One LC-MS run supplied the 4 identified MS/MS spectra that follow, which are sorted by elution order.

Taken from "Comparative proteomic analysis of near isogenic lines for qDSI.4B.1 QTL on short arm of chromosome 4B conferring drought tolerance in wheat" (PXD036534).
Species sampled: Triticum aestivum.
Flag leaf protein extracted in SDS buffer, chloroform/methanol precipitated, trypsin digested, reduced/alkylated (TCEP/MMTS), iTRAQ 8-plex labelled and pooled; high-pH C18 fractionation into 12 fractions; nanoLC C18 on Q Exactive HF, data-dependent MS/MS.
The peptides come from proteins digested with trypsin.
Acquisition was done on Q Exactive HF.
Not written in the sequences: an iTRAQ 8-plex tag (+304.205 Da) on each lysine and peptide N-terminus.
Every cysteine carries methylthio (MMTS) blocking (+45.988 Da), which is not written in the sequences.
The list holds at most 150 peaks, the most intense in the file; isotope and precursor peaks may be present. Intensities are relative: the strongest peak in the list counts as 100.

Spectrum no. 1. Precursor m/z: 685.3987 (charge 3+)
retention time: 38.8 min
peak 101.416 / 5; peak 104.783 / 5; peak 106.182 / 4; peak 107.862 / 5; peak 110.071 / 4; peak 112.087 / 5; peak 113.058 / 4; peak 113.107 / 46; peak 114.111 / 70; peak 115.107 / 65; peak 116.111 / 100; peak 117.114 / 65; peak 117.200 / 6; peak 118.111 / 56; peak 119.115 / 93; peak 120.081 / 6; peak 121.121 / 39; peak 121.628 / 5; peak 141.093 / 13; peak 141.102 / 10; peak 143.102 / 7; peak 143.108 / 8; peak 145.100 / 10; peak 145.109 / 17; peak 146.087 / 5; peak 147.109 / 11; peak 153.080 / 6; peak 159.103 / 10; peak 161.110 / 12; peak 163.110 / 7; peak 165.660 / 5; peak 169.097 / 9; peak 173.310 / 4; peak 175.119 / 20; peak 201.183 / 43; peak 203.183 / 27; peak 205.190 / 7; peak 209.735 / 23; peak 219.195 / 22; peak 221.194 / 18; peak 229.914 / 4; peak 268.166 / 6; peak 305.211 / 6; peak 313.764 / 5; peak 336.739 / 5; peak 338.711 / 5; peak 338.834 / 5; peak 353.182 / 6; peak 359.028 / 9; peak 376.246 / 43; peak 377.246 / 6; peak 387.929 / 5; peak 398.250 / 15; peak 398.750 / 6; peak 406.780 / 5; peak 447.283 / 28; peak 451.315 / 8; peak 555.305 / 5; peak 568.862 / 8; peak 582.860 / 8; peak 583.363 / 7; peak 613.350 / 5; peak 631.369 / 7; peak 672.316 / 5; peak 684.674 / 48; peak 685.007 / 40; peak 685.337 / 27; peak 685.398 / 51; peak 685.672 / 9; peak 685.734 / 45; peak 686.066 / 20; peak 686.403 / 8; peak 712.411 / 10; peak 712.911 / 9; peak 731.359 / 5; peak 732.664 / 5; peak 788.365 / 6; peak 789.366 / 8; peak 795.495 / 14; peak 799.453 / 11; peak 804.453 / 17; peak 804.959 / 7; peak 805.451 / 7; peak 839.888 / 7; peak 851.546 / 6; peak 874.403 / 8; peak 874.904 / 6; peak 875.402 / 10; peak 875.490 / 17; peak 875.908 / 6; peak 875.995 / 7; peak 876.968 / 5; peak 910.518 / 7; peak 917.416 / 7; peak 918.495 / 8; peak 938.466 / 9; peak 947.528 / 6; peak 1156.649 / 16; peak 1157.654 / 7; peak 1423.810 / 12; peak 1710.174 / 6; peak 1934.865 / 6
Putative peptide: AAPSPAVFVDKSTR (very strong)
Elemental formula: C78[13C]14H152N24[15N]2O26 | Peptide ends: one end was not made by the enzyme
Identified fragments:
175.119  y1
795.495  y4
398.250  y4(2+)
910.518  y5
1156.649  y7
1423.810  y10
712.411  y10(2+)
804.453  y12(2+)
376.246  b1
447.283  b2
631.369  b4
799.453  b6
613.350  b4-18
685.398  precursor(3+)
268.166  internal PAV
353.182  internal APSP
112.087  Imm-R-17
305.211  cleaved tag
113.107  tag reporter
114.111  tag reporter
115.107  tag reporter
116.111  tag reporter
117.114  tag reporter
118.111  tag reporter
119.115  tag reporter
121.121  tag reporter
377.246  b1 isotope
398.750  y4(2+) isotope
685.734  precursor(3+) isotope
686.066  precursor(3+) 2nd isotope
686.403  precursor(3+) 3rd isotope
712.911  y10(2+) isotope
804.959  y12(2+) isotope
1157.654  y7 isotope

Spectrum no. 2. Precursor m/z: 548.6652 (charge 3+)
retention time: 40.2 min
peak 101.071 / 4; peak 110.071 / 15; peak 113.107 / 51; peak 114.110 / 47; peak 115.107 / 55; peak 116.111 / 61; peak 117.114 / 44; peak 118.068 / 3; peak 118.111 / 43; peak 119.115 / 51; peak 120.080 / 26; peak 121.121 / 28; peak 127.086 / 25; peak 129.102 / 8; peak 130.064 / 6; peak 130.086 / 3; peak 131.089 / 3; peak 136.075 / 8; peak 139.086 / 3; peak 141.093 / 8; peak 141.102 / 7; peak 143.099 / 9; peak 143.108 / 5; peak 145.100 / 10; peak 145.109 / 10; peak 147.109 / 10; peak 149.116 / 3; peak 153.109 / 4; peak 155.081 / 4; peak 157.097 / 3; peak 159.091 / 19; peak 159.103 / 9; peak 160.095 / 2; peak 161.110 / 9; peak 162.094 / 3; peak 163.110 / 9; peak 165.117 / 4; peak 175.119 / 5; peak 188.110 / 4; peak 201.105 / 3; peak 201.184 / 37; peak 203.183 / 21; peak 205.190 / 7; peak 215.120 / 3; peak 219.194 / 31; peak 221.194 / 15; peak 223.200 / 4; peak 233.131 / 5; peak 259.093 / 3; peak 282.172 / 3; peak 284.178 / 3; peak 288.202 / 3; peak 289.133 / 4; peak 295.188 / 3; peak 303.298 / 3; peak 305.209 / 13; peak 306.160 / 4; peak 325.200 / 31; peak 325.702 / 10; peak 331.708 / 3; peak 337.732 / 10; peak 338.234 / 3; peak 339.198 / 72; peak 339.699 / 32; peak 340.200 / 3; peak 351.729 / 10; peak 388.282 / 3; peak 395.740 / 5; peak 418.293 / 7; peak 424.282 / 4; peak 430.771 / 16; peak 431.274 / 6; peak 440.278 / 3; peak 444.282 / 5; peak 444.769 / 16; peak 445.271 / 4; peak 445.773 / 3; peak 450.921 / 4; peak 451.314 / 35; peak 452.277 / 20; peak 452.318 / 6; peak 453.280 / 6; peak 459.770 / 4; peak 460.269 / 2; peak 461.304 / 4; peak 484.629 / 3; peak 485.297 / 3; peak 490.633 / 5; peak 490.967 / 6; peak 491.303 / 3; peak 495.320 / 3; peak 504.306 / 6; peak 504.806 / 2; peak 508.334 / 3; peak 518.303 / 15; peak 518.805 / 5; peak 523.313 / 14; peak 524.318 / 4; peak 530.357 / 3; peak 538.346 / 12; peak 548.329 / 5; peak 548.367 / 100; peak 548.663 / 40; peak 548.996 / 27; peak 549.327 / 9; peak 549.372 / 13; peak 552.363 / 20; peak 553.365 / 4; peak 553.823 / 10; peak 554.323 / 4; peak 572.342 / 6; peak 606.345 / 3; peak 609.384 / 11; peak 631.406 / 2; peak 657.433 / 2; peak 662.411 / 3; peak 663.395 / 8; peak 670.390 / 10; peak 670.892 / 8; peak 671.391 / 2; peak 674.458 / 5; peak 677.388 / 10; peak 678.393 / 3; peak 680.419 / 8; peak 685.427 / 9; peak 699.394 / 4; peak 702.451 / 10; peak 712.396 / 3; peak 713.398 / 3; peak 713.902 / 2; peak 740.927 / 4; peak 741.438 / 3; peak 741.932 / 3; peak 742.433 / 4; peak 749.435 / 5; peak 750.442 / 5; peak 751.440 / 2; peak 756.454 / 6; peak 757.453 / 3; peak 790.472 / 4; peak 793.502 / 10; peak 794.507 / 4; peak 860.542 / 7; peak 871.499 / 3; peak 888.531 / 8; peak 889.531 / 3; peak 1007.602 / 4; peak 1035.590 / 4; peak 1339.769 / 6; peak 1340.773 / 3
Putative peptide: RQLWFASK (very strong)
Elemental formula: C63[13C]14H122N20[15N]2O17 | Peptide ends: one end was not made by the enzyme
Identified fragments:
451.314  y1
538.346  y2
609.384  y3
756.454  y4
295.188  b2(2+)
702.451  b3
351.729  b3(2+)
888.531  b4
444.769  b4(2+)
1035.590  b5
518.303  b5(2+)
553.823  b6(2+)
572.342  b2-17
685.427  b3-17
871.499  b4-17
674.458  a3
860.542  a4
1007.602  a5
548.663  precursor(3+)
101.071  Imm-Q
159.091  Imm-W
305.209  cleaved tag
113.107  tag reporter
114.110  tag reporter
115.107  tag reporter
116.111  tag reporter
117.114  tag reporter
118.111  tag reporter
119.115  tag reporter
121.121  tag reporter
160.095  Imm-W isotope
445.271  b4(2+) isotope
445.773  b4(2+) 2nd isotope
452.318  y1 isotope
518.805  b5(2+) isotope
548.996  precursor(3+) isotope
549.327  precursor(3+) 2nd isotope
554.323  b6(2+) isotope
757.453  y4 isotope
889.531  b4 isotope

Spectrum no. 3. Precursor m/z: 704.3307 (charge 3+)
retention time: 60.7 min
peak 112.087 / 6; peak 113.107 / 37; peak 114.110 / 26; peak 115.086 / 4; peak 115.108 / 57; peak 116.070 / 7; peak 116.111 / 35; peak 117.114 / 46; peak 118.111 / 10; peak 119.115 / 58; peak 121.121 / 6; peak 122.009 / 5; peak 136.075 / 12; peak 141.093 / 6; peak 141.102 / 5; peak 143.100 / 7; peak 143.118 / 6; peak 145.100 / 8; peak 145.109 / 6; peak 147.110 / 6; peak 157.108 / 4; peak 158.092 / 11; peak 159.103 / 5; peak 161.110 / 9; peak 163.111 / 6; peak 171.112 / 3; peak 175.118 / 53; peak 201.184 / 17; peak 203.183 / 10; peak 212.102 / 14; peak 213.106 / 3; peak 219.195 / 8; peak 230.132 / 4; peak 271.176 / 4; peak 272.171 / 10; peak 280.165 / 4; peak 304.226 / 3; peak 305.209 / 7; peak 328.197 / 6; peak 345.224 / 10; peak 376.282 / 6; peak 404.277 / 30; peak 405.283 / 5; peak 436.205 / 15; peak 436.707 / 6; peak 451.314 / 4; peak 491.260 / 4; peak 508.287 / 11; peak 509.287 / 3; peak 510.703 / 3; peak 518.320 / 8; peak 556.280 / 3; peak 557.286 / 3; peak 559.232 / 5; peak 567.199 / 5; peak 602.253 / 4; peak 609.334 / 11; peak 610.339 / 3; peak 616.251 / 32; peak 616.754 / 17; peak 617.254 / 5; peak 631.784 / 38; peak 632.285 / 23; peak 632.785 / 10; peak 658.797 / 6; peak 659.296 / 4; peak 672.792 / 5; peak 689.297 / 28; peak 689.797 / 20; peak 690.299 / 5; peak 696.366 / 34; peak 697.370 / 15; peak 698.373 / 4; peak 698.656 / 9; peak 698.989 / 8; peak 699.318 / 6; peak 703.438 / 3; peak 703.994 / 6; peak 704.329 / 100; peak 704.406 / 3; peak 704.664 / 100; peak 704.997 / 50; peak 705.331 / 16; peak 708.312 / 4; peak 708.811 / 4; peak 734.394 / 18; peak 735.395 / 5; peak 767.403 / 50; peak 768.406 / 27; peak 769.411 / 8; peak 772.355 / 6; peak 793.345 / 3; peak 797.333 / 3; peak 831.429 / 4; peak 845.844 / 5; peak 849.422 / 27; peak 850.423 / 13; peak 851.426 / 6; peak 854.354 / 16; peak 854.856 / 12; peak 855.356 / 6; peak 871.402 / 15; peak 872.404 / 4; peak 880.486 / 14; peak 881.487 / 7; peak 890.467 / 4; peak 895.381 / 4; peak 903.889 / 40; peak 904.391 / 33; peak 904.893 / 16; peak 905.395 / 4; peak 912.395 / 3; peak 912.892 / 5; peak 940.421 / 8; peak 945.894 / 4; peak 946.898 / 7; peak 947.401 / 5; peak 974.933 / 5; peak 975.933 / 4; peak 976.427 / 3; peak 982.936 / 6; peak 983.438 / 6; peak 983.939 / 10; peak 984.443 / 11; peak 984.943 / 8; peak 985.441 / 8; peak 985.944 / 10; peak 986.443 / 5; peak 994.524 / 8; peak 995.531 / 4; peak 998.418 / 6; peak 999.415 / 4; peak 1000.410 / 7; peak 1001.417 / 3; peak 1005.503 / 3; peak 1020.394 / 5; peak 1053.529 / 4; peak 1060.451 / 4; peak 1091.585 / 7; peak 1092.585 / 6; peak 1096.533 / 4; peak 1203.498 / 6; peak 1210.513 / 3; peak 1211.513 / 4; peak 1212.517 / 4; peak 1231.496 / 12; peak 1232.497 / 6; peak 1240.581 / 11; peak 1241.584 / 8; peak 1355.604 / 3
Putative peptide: VNTDDCPNIASTYGIR with a sodium ion in place of a proton (+21.982 Da); the site is not settled (strong)
Identified fragments:
175.118  y1
345.224  y3
508.287  y4
609.334  y5
696.366  y6
767.403  y7
880.486  y8
994.524  y9
1091.585  y10
1240.581  y11
689.297  y12(2+)
797.333  y14(2+)
854.354  y15(2+)
404.277  b1
518.320  b2
734.394  b4
871.402  b5
1020.394  b6
1231.496  b8
157.108  y1-18
158.092  y1-17
271.176  y2-17
328.197  y3-17
491.260  y4-17
845.844  y15-17(2+)
376.282  a1
1203.498  a8
698.656  precursor-17(3+)
704.329  precursor(3+)
143.118  internal GI-28
171.112  internal GI
212.102  internal PN
112.087  Imm-R-17
136.075  Imm-Y
305.209  cleaved tag
113.107  tag reporter
114.110  tag reporter
115.108  tag reporter
116.111  tag reporter
117.114  tag reporter
118.111  tag reporter
119.115  tag reporter
121.121  tag reporter
213.106  internal PN isotope
405.283  b1 isotope
509.287  y4 isotope
610.339  y5 isotope
689.797  y12(2+) isotope
690.299  y12(2+) 2nd isotope
697.370  y6 isotope
698.373  y6 2nd isotope
698.989  precursor-17(3+) isotope
699.318  precursor-17(3+) 2nd isotope
704.664  precursor(3+) isotope
704.997  precursor(3+) 2nd isotope
705.331  precursor(3+) 3rd isotope
735.395  b4 isotope
768.406  y7 isotope
769.411  y7 2nd isotope
854.856  y15(2+) isotope
855.356  y15(2+) 2nd isotope
872.404  b5 isotope
881.487  y8 isotope
995.531  y9 isotope
1092.585  y10 isotope
1232.497  b8 isotope
1241.584  y11 isotope

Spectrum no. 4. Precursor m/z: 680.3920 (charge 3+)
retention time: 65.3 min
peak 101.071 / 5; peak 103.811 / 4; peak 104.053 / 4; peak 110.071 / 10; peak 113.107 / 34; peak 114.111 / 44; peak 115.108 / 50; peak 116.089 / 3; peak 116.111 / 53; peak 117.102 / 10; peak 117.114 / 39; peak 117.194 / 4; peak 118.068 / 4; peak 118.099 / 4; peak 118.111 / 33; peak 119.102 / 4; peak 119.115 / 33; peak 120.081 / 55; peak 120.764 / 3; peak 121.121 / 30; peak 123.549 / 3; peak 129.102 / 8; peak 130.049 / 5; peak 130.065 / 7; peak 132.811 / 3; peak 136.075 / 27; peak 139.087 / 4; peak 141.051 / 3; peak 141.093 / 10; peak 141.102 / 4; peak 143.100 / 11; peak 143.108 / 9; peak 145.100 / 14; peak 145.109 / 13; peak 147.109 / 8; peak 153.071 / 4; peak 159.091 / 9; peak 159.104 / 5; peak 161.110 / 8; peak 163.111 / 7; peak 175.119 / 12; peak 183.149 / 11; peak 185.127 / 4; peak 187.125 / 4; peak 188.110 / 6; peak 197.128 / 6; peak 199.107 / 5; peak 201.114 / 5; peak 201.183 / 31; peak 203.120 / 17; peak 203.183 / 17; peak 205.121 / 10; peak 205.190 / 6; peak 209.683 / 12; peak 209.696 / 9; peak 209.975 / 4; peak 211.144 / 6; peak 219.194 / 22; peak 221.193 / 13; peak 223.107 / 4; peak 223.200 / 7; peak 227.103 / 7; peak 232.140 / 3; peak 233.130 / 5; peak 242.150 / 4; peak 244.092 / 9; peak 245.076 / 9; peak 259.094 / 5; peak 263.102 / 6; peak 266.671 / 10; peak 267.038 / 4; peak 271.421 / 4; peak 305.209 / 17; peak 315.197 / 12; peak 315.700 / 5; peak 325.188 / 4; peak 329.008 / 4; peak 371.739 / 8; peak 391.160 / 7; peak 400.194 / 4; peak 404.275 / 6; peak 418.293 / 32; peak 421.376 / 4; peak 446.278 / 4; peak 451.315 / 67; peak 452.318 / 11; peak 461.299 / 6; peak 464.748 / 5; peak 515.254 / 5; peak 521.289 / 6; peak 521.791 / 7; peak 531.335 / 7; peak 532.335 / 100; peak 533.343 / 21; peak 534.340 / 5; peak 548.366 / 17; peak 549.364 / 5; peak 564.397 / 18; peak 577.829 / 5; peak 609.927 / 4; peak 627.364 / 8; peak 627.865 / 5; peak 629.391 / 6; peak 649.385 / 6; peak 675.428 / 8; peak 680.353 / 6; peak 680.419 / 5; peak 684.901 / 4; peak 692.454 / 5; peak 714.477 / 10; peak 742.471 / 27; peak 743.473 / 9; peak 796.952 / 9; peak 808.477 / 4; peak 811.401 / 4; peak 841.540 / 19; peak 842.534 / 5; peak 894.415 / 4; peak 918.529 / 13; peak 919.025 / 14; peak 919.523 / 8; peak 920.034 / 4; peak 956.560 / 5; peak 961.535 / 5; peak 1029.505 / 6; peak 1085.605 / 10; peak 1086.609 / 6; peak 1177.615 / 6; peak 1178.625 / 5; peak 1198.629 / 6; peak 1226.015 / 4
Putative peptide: LNPLVN[+0.9840]EFDQIK (very strong)
Elemental formula: C79[13C]14H151N21[15N]2O27
Identified fragments:
451.315  y1
564.397  y2
692.454  y3
418.293  b1
532.335  b2
629.391  b3
742.471  b4
841.540  b5
956.560  b6
1085.605  b7
675.428  y3-17
714.477  a4
391.160  internal FDQ
101.071  Imm-Q
305.209  cleaved tag
113.107  tag reporter
114.111  tag reporter
115.108  tag reporter
116.111  tag reporter
117.102  tag reporter
117.114  tag reporter
118.111  tag reporter
119.102  tag reporter
119.115  tag reporter
121.121  tag reporter
452.318  y1 isotope
533.343  b2 isotope
743.473  b4 isotope
1086.609  b7 isotope